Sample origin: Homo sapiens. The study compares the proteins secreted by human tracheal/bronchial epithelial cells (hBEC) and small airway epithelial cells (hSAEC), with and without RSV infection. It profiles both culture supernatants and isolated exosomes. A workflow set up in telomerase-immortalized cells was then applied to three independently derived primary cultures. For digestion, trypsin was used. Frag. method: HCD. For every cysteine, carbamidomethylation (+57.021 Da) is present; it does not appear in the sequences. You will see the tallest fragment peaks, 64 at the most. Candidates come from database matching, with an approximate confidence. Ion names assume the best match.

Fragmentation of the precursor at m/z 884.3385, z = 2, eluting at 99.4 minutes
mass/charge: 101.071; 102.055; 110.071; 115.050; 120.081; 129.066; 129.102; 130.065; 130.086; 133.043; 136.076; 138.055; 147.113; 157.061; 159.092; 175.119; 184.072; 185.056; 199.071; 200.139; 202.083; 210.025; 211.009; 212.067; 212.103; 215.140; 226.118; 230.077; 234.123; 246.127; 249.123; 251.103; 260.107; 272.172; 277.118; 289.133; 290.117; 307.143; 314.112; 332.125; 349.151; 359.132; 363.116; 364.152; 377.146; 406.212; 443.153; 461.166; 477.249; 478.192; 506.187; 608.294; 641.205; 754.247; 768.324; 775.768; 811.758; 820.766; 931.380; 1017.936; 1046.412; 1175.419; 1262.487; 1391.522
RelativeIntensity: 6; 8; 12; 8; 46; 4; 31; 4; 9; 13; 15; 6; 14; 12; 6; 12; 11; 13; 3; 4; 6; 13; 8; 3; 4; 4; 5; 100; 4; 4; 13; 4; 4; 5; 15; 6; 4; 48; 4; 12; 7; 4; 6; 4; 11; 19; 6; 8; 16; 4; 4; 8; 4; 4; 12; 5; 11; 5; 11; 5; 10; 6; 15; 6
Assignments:
| m/z | ion |
|---|---|
| 147.113 | y1 +K |
| 307.143 | y2 +C |
| 406.212 | y3 +V |
| 477.249 | y4 +A |
| 608.294 | y5 +M |
| 768.324 | y6 +C |
| 931.380 | y7 +Y |
| 1046.412 | y8 +D |
| 1262.487 | y10 +SE |
| 1391.522 | y11 +E |
| 230.077 | b2 +NN(+0.98) |
| 377.146 | b3 +F |
| 506.187 | b4 +E |
| 129.102 | y1-H2O |
| 130.086 | y1-NH3 |
| 289.133 | y2-H2O |
| 290.117 | y2-NH3 |
| 212.067 | b2-H2O |
| 359.132 | b3-H2O |
| 202.083 | a2 |
| 349.151 | a3 |
| 478.192 | a4 |
| 249.123 | int. FE-CO |
| 260.107 | int. VC |
| 277.118 | int. FE |
| 363.116 | int. CMA |
| 364.152 | int. FES |
| 102.055 | imm E |
| 120.081 | imm F |
| 133.043 | imm C(cam) |
| 136.076 | imm Y |
Sequences that fit: {"NN(+0.98)FESEDYCMAVCK": "more likely than not", "N(+0.98)NFESEDYCMAVCK": "less likely"}
The fragments leave the site open.
From protein: Amyloid beta precursor like protein 2 (APLP2, Q06481)
Position in protein: 348-361
Taxon: Homo sapiens
Measured neutral mass: 1766.662 Da